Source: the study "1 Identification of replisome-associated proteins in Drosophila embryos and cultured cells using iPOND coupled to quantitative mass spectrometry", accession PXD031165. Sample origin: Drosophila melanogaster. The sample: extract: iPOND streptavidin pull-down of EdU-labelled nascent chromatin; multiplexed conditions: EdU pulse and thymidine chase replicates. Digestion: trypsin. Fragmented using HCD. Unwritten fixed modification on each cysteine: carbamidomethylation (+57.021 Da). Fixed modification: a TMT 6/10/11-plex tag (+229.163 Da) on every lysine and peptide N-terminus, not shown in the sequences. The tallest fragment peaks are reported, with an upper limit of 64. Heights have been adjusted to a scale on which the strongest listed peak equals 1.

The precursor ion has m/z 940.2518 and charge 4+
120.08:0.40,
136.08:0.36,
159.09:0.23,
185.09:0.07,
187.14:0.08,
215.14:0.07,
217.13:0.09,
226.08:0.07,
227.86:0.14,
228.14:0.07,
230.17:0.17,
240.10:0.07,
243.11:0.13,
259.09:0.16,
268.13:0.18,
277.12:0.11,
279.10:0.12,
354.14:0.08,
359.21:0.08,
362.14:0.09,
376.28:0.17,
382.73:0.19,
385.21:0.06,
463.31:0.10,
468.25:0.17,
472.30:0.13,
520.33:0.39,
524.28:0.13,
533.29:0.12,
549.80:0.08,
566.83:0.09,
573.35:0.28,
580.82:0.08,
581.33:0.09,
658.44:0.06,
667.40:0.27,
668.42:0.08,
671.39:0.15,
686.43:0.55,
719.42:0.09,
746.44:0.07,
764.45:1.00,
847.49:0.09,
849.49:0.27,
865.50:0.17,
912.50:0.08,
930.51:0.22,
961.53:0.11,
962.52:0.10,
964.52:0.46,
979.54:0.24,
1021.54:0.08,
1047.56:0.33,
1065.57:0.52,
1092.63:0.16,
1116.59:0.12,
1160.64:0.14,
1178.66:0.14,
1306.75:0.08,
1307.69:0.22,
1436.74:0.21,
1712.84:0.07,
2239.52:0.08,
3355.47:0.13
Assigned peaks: y5 764.45, b4 686.43, b7 1065.57, b6 964.52, imm. F 120.08, y3 520.33, imm. Y 136.08, b7-H2O 1047.56, b3 573.35, y4 667.40, b5 849.49, y7 979.54, b9 1307.69, b10 1436.74, y5++ 382.73, y1 376.28, cleaved tag 230.17, y6 865.50, y8 1092.63, int. EE 259.09, b8 1178.66, b8-H2O 1160.64, b2 472.30, int. QN 243.11, int. YD 279.10, int. EF 277.12, y7-H2O 961.53, y7-NH3 962.52, y2 463.31, y6-H2O 847.49, b4-H2O 668.42, b1 359.21, int. IT-CO 187.14, y10 1306.75, b12 1712.84, int. NL 228.14, int. PS 185.09, int. IT 215.14, y5-H2O 746.44, a4 658.44, int. PSTV 385.21
Top hit: EITIYDTIEEFEQNLPSTVTLLNTPFGSK
Confidence: 99%
Chemical formula: C165[13C]8H271N35[15N]2O55 | Calculated mass: 3756.9755 Da | Error: +0.7 ppm | Intensity explained: 76% | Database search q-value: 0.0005 | Taxon: Drosophila melanogaster